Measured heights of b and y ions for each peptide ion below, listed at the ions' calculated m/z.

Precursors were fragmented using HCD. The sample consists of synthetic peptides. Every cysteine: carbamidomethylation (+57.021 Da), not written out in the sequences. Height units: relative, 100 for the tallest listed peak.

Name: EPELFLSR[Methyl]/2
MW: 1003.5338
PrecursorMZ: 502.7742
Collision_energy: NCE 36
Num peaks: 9
189.13 23 y1
227.10 7 b2
268.66 2 y4 2+
276.17 36 y2
389.25 67 y3
438.25 3 y7 2+
536.32 100 y4
649.40 33 y5
778.45 30 y6

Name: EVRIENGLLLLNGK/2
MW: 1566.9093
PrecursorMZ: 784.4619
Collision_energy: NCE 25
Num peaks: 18
147.11 20 y1
204.13 30 y2
318.18 56 y3
431.26 50 y4
512.79 13 b9 2+
544.35 28 y5
569.33 12 b10 2+
625.88 13 b11 2+
657.43 10 y6
719.94 100 y13 2+
741.39 12 b6
798.41 8 b7
911.49 27 b8
1024.58 41 b9
1137.66 72 b10
1250.75 56 b11
1364.79 32 b12
1421.81 13 b13

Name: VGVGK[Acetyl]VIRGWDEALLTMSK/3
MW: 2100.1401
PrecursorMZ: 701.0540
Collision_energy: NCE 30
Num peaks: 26
147.11 12 y1
157.10 19 b2
234.14 12 y2
256.17 7 b3
313.19 2 b4
365.19 8 y3
426.28 2 b8 2+
466.23 16 y4
483.29 7 b5
579.32 11 y5
582.36 3 b6
605.34 2 b11 2+
669.86 2 b12 2+
692.40 12 y6
703.86 14 y12 2+
705.38 3 b13 2+
760.40 19 y13 2+
763.44 7 y7
809.93 32 y14 2+
892.48 10 y8
894.99 17 y15 2+
923.50 100 y16 2+
973.03 16 y17 2+
1001.54 62 y18 2+
1007.51 6 y9
1250.61 3 y11

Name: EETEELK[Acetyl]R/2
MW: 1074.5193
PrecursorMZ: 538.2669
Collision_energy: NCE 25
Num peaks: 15
175.12 36 y1
259.09 38 b2
345.22 47 y2
358.70 5 y5 2+
360.14 18 b3
409.22 59 y6 2+
458.31 76 y3
473.75 2 y7 2+
489.18 2 b4
587.35 100 y4
618.23 2 b5
716.39 48 y5
817.44 81 y6
901.41 1 b7
946.48 3 y7

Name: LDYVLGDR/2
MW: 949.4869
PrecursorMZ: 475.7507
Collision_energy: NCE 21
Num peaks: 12
175.12 5 y1
229.12 52 b2
290.15 3 y2
347.17 52 y3
361.70 20 y6 2+
392.18 39 b3
460.25 100 y4
491.25 24 b4
559.32 45 y5
604.33 8 b5
722.38 83 y6
837.41 42 y7

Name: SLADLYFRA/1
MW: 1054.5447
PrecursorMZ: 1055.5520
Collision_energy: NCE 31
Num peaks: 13
201.12 11 b2
246.16 5 y2
272.16 4 b3
387.19 25 b4
393.22 5 y3
500.27 13 b5
556.29 6 y4
663.33 6 b6
669.37 100 y5
784.40 4 y6
810.40 1 b7
855.44 1 y7
966.50 9 b8